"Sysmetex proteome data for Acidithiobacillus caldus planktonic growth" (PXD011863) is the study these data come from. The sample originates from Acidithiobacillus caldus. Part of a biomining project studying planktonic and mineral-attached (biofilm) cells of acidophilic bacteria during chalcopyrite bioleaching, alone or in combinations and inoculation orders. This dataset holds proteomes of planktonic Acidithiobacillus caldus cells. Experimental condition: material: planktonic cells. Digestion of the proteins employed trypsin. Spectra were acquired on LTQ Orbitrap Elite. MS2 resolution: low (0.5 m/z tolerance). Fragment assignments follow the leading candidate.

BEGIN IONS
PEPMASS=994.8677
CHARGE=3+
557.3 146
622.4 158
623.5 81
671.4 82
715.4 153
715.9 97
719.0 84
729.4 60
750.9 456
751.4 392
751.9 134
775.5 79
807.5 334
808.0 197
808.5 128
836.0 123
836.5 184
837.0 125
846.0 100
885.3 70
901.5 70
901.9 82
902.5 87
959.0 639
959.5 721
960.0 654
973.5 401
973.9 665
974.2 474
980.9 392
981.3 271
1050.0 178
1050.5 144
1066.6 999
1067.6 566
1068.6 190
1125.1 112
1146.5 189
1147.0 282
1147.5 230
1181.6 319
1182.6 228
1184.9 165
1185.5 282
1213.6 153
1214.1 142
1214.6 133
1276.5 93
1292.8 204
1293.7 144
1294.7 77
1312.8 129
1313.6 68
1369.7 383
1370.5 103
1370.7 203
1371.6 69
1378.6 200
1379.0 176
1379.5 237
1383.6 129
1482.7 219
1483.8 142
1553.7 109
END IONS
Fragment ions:
y5: 557.3
y6 +N: 671.4
y10: 1066.6
y11 +D: 1181.6
y12 +M: 1312.8
y13 +G: 1369.7
y14 +I: 1482.7
y15 +A: 1553.7
y16^2+ +H: 846.0
b5: 622.4
b11: 1292.8
b12^2+ +H: 715.4
b13^2+ +A: 750.9
b14^2+ +I: 807.5
b15^2+ +G: 836.0
b16^2+ +M: 901.5
b17^2+ +D: 959.5
b22^2+: 1213.6
y16-H2O^2+: 837.0
b5 13C: 623.5
y10 13C: 1067.6
y11 13C: 1182.6
b11 13C: 1293.7
y12 13C: 1313.6
y13 13C: 1370.5
y14 13C: 1483.8
Ranking:
#1 (+43.01)-RPIVIPM(+15.99)DIVVHAIGMDPNALNPEIAK (75%)
#2 anything else (25%)
Precursor neutral mass: 2981.581 Da